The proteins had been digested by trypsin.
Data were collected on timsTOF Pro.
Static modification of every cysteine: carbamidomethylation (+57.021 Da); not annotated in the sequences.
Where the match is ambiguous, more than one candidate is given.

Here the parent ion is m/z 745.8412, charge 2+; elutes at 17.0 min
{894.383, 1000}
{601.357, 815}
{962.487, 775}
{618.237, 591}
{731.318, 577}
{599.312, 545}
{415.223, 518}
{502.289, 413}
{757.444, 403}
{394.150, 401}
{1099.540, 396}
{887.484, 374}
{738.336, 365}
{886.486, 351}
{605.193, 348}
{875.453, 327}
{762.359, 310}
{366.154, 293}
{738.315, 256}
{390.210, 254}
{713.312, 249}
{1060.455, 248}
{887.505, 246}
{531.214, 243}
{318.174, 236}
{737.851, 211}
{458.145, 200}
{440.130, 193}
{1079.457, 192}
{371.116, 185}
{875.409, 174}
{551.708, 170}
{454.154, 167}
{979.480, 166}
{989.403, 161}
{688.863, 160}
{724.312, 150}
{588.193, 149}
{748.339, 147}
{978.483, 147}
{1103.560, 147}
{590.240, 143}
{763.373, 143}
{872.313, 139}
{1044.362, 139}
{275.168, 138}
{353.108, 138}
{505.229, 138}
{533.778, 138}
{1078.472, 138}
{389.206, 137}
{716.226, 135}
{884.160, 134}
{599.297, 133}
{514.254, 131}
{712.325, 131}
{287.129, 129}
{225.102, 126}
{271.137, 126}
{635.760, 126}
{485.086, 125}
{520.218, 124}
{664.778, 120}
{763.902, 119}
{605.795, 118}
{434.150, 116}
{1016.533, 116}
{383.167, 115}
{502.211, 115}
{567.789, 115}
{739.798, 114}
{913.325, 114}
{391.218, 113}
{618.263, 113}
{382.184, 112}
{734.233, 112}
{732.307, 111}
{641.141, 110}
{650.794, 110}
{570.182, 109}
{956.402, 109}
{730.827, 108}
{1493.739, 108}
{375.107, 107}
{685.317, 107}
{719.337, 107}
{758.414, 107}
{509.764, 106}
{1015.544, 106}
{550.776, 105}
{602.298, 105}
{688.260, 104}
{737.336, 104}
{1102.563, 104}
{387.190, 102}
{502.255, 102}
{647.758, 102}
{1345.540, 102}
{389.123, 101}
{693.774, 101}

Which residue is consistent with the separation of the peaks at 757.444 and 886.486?
The distance between the peaks is 129.042, which fits the residue mass of glutamate (E), 129.043.

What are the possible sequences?
EDGSSEEGVVINAGK
P(correct): 0.99

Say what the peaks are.
275.168	y3
389.206	y4
502.289	y5
601.357	y6
757.444	y8
886.486	y9
1015.544	y10
1102.563	y11
389.123	b4
605.193	b6
734.233	b7
989.403	b10
371.116	b4-18
458.145	b5-18
716.226	b7-18
872.313	b9-18
737.336	prec-17^2
887.484	y9 M+1

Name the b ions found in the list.
b4, b6, b7 and b10.

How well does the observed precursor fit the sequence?
theoretical_mz=745.8521; error=-14.6 ppm.

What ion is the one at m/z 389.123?
m/z 389.123: b4, the first 4 residues (EDGS), charge 1+.